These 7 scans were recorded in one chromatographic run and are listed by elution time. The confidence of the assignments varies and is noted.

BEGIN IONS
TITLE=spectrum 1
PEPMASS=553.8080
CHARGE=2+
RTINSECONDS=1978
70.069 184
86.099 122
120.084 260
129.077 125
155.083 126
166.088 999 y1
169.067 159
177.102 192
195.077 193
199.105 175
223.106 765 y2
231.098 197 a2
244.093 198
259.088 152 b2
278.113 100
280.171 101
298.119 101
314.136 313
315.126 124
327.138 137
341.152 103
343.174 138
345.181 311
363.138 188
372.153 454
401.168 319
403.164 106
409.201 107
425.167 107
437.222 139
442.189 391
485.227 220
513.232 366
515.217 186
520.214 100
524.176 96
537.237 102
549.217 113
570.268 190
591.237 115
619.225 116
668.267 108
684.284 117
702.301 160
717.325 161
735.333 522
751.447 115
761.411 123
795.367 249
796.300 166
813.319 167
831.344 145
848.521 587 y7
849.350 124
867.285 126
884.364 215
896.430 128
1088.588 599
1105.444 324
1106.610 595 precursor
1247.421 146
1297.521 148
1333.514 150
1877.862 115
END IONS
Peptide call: EEKGKRRGF 0.85
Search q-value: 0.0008
Order not fixed by the main ion series: K3-R7

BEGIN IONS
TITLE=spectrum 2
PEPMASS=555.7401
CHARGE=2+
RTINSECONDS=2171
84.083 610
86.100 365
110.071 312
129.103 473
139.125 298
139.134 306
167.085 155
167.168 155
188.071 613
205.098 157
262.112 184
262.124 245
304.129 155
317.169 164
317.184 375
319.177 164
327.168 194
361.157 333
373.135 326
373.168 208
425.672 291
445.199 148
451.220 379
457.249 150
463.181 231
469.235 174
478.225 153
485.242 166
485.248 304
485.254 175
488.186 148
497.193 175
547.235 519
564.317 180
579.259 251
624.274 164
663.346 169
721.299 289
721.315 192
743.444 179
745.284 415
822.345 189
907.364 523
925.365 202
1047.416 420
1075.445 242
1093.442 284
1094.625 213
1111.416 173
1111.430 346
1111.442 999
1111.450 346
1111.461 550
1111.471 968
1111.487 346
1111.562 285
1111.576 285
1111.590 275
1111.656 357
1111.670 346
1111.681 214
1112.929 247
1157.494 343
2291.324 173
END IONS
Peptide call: not identified

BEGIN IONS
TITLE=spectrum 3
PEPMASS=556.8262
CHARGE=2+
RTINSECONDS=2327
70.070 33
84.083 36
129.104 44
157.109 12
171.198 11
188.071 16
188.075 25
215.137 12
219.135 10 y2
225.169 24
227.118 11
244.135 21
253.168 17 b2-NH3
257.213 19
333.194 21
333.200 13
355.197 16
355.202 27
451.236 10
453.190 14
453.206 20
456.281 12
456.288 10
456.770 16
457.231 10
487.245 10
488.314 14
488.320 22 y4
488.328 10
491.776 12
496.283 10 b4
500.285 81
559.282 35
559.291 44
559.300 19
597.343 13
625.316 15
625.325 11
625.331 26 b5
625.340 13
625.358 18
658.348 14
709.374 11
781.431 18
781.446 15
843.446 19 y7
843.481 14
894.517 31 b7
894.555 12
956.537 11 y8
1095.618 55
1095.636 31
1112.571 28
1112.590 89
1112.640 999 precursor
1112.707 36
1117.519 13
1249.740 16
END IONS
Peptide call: RLPEELRSL 0.75 / REPLERLLS 0.10
Different peptides fit this precursor.

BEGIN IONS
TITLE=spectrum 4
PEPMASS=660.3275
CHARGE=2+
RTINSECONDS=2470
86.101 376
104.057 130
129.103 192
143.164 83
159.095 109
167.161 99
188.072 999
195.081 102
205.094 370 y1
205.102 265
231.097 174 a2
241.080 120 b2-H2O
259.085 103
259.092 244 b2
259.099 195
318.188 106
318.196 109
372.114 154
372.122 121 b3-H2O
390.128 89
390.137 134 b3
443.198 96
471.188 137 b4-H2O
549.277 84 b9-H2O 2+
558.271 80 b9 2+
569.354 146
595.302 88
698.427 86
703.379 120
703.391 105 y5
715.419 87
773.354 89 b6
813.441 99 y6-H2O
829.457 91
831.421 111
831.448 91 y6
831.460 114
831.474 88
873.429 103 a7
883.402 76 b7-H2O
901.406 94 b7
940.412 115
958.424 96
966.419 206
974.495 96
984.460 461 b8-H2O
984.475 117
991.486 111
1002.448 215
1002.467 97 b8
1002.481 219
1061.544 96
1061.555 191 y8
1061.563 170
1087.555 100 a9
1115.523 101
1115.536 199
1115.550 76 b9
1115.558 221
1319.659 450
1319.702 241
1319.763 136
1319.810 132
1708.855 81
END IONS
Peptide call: EEMVQRQTIW 0.99
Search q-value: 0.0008
Order not fixed by the main ion series: none

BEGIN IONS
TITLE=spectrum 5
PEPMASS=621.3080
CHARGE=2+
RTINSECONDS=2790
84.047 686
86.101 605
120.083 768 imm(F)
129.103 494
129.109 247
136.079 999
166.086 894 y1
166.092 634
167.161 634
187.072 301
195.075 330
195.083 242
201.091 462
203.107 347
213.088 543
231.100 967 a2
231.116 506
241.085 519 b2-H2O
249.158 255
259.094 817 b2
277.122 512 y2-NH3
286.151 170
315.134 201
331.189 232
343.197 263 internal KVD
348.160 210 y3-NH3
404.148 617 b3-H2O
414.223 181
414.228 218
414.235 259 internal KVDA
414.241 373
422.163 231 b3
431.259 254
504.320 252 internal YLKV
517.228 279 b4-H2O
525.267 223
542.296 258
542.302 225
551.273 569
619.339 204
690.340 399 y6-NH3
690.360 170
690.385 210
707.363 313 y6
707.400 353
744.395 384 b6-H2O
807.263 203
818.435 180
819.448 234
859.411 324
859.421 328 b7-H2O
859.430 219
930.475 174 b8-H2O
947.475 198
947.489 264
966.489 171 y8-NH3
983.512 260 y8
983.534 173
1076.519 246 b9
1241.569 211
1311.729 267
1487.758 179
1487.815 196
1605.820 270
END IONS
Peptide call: EEYLKVDAQF 0.90
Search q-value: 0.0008
Order not fixed by the main ion series: K5-Q9

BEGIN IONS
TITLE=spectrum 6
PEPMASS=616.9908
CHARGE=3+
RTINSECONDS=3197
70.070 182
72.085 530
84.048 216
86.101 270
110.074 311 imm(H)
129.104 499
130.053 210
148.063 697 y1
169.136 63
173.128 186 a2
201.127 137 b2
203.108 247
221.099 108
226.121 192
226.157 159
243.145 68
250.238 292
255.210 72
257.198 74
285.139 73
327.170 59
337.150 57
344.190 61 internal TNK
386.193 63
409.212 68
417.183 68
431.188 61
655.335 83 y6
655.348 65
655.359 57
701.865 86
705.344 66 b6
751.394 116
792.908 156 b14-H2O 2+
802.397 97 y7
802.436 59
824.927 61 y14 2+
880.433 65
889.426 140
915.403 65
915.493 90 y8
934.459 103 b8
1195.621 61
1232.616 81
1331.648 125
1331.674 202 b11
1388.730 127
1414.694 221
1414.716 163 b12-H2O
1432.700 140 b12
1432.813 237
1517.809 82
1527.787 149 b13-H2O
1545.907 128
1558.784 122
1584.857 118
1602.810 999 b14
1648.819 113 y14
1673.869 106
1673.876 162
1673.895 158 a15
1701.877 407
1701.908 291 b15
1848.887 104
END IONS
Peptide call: VTNKFDTQLFHTIGVE 0.98
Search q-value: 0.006
Order not fixed by the main ion series: V1-T2, N3-D6, T7-Q8, I13-G14

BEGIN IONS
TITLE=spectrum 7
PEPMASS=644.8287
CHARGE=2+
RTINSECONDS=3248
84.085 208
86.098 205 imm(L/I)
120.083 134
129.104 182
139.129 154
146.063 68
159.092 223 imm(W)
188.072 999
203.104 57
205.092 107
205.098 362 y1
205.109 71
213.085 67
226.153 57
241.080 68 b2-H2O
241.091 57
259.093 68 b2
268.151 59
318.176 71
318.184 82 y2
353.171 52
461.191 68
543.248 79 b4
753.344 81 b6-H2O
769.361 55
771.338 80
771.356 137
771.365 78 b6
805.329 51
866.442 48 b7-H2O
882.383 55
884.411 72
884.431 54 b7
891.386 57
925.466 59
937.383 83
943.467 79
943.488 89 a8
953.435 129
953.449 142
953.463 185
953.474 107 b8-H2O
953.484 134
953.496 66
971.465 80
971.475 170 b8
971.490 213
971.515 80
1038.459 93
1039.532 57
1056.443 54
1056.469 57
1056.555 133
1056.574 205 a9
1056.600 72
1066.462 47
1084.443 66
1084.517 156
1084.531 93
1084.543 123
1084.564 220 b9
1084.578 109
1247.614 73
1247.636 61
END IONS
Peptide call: EEQRVELSLW 0.99
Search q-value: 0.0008
Order not fixed by the main ion series: Q3-R4, V5-E6

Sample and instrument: This sample is of Homo sapiens origin. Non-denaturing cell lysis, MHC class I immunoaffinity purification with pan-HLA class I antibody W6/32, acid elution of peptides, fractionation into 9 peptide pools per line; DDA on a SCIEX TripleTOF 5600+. Experimental condition: strain: LCL 721.220; material: B-lymphoblast cell line; genotype: HLA-B*44:02 with tapasin; extract: MHC class I immunoaffinity purified peptides, acid eluted; fraction: 8. The peptides went into the measurement without being digested by a protease. Instrument used: TripleTOF 5600.